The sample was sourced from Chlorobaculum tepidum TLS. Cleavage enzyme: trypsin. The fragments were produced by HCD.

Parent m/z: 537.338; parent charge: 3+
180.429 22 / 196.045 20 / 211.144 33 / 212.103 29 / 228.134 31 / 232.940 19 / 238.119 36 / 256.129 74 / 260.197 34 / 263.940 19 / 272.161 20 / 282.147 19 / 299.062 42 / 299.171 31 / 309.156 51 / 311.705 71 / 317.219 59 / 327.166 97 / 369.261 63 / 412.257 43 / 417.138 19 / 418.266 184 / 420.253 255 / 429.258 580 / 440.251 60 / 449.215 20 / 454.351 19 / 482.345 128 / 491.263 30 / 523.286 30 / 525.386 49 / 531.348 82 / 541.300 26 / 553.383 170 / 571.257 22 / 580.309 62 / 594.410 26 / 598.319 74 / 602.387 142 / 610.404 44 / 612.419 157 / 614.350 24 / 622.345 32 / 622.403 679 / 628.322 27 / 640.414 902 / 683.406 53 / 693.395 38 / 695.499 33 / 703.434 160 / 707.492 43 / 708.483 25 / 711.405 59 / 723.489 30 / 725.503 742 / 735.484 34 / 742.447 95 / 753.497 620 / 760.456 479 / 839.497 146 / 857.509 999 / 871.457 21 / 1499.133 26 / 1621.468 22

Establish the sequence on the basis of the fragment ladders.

Precursor: m/z 537.338; charge: 3+; neutral mass: 1608.992 Da.

y fragments, read from the C-terminus, starting with one water and one proton (19.018):
y2 260.197: +241.179 = a gap consistent with K + L/I
y3 317.219: +57.022 = G
y4 418.266: +101.047 = T
y5 531.348: +113.082 = L/I
y6 602.387: +71.039 = A
y7 703.434: +101.047 = T
y8 760.456: +57.022 = G
y9 857.509: +97.053 = P
From the final y ion to the full peptide (MH+): 752.49 = an unread stretch

b ions in order from the N-terminus, measured from a proton (1.007):
b 369.261: +368.254 = an unread stretch
b 482.345: +113.084 = L/I
b 553.383: +71.038 = A
b 640.414: +87.031 = S
b 753.497: +113.083 = L/I

Sequence with mass gaps: {368.254}LASLPGTALTG{241.179}. L stands for leucine or isoleucine, which have the same mass.

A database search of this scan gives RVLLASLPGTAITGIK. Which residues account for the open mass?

RVL weighs 368.254, for the gap of 368.254.
IK weighs 241.179, for the gap of 241.179.
Whole peptide: calculated 1608.993 Da, measured 1608.992.

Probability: 99%
Assigned peaks:
| m/z | ion |
|---|---|
| 211.144 | int. LP |
| 238.119 | int. PGT-H2O |
| 256.129 | int. PGT |
| 260.197 | y2 |
| 272.161 | int. LAS |
| 311.705 | b6-H2O^2 |
| 317.219 | y3 |
| 327.166 | int. PGTA |
| 369.261 | b3 |
| 418.266 | y4 |
| 420.253 | y9-H2O^2 |
| 429.258 | y9^2 |
| 440.251 | int. PGTAI |
| 454.351 | a4 |
| 482.345 | b4 |
| 525.386 | a5 |
| 531.348 | y5 |
| 541.300 | int. PGTAIT |
| 553.383 | b5 |
| 602.387 | y6 |
| 612.419 | a6 |
| 622.403 | b6-H2O |
| 640.414 | b6 |
| 703.434 | y7 |
| 725.503 | a7 |
| 735.484 | b7-H2O |
| 742.447 | y8-H2O |
| 753.497 | b7 |
| 760.456 | y8 |
| 839.497 | y9-H2O |
| 857.509 | y9 |